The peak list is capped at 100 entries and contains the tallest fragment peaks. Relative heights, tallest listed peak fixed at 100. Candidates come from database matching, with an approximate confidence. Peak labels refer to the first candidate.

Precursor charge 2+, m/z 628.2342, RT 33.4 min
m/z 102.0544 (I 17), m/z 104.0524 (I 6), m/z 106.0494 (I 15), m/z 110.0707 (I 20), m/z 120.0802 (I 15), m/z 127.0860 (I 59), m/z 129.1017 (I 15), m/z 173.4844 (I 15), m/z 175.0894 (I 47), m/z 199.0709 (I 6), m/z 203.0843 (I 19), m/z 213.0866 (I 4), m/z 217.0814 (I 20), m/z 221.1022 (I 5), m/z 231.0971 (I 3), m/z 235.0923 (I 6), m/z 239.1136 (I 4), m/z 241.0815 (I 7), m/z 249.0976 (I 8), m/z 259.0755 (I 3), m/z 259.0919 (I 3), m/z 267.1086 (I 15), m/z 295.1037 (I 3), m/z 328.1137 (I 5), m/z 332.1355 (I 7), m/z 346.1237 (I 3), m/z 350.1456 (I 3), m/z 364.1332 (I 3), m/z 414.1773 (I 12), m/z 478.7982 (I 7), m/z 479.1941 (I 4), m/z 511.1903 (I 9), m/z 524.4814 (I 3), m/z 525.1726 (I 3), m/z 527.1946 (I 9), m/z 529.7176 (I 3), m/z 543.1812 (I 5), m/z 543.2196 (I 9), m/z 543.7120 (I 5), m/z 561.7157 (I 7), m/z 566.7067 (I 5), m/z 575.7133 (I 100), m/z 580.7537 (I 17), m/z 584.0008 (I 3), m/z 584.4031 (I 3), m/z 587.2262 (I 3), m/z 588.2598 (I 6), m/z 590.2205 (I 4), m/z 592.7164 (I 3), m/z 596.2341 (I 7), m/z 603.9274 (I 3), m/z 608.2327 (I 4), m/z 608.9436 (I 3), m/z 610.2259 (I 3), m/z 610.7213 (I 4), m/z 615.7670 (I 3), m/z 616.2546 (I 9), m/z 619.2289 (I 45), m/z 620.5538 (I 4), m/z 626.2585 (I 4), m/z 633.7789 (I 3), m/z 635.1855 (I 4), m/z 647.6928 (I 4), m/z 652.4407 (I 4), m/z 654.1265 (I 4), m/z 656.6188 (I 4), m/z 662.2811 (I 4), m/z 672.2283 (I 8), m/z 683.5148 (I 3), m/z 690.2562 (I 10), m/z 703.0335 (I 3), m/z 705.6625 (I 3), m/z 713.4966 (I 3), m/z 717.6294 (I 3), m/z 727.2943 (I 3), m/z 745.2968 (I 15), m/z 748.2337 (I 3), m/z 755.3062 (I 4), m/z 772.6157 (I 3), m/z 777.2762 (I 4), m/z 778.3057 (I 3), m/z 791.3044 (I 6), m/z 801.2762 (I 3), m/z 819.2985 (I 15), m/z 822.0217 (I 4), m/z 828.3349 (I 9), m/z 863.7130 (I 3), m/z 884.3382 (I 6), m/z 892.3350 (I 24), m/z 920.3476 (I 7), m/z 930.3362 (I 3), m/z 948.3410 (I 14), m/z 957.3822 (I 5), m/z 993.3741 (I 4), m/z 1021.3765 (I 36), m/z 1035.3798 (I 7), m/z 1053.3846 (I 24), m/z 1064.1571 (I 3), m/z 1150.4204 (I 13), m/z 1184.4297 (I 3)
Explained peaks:
106.0494 y1+
235.0923 y2+
364.1332 y3+
777.2762 y6+
1053.3846 y8+
527.1946 y8++
1184.4297 y9+
592.7164 y9++
203.0843 b2+
479.1941 b4+
616.2546 b5+
745.2968 b6+
892.3350 b7+
1021.3765 b8+
511.1903 b8++
1150.4204 b9+
575.7133 b9++
217.0814 y2-H2O+
346.1237 y3-H2O+
1035.3798 y8-H2O+
727.2943 b6-H2O+
828.3349 b7-CH4SO+
957.3822 b8-CH4SO+
566.7067 b9-H2O++
175.0894 a2+
588.2598 a5+
993.3741 a8+
596.2341 precursor-CH4SO++
619.2289 precursor-H2O++
231.0971 internal EE-CO
239.1136 internal EH-CO
241.0815 internal EE-H2O
249.0976 internal EH-H2O
259.0919 internal EE
267.1086 internal EH
414.1773 internal FEH
543.2196 internal FEHE
102.0544 imm(E)
104.0524 imm(M)
110.0707 imm(H)
120.0802 imm(F)
Candidate sequences:
1) AMFEHEM(ox)EES [near certain, 99%]
Modified residues: oxidation on M7
Calculated mass: 1254.4533 Da
Explained intensity: 62%
Precursor neutral mass: 1254.454 Da

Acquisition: The biological source of the sample is Homo sapiens. Recorded for this sample: run type: fraction series; strain: SK-N-MC expressing HLA-A*02:01; material: cells; health: Ewing sarcoma; treatment: interferon gamma; dose: 100 IU/mL; time: 24 h; extract: HLA class I peptides (bb7.2 immunoprecipitation); fraction: 5. No protease was added before measurement. Instrument and fragmentation method: Orbitrap Fusion, HCD.